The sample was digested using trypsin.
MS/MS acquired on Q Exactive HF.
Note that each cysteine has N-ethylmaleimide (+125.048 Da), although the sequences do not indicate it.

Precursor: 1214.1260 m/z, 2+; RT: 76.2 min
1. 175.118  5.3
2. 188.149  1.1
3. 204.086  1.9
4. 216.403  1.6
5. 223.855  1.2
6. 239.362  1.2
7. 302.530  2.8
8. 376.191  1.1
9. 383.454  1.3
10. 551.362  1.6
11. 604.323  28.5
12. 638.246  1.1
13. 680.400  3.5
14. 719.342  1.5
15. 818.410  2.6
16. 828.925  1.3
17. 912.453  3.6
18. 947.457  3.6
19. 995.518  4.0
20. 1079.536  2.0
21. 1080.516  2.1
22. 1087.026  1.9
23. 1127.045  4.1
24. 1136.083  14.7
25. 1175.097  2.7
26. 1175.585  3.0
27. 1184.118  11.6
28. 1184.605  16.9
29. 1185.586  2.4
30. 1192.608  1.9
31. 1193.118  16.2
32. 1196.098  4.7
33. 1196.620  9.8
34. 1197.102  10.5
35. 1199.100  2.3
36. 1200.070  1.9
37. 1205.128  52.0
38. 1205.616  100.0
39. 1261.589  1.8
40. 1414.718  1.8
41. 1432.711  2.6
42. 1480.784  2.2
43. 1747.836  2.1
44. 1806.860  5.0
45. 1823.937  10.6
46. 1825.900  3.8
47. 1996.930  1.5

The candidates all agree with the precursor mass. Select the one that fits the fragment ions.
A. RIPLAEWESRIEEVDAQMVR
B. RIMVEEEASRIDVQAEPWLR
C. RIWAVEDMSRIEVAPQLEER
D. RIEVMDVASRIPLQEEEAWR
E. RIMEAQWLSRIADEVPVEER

RIPLAEWESRIEEVDAQMVR, choice A. b and y ion matches: 15 for A, 4 for B, 4 for C, 3 for D and 3 for E.

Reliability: secure, 99%
Fragment matches: 175.12: y1, 551.36: b5, 604.32: y5, 680.40: b6, 719.34: y6, 818.41: y7, 912.45: b15^2, 947.46: y8, 995.52: b8, 1079.54: y18^2, 1127.05: b19^2, 1136.08: y19^2, 1205.13: precursor-H2O^2, 1205.62: precursor-NH3^2, 1414.72: y12-H2O, 1432.71: y12, 1480.78: b12, 1747.84: y14, 1806.86: b15-NH3, 1823.94: b15